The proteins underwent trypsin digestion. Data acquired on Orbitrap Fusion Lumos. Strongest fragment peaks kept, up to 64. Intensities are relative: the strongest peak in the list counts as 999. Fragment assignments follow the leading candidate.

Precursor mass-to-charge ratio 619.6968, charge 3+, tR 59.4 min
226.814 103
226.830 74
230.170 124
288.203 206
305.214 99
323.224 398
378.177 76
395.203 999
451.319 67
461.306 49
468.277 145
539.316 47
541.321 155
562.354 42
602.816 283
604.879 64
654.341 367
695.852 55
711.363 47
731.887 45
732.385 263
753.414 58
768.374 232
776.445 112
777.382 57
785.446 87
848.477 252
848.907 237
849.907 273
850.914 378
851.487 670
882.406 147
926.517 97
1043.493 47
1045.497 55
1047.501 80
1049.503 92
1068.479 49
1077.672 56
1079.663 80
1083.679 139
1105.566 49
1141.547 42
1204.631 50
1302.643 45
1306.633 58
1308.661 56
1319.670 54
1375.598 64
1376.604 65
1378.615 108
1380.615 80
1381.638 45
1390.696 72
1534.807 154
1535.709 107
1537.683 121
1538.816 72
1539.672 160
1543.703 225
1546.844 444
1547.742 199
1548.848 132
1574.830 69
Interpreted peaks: 288.203: y2+, 305.214: tag ion, 461.306: b2+, 541.321: y6++, 562.354: b3+, 604.879: b6++, 776.445: b5+, 785.446: b9++
Candidates, best first:
1. (tmtpro)-GVTVDK(tmtpro)MTELR, probability 0.90
Modified residues: a TMTpro tag on the N-terminus and a TMTpro tag on K6; Explained intensity: 9%; Bond coverage: 5 of 10; Order taken from the database: G1-V2, V4-D5, M7-E9, L10-R11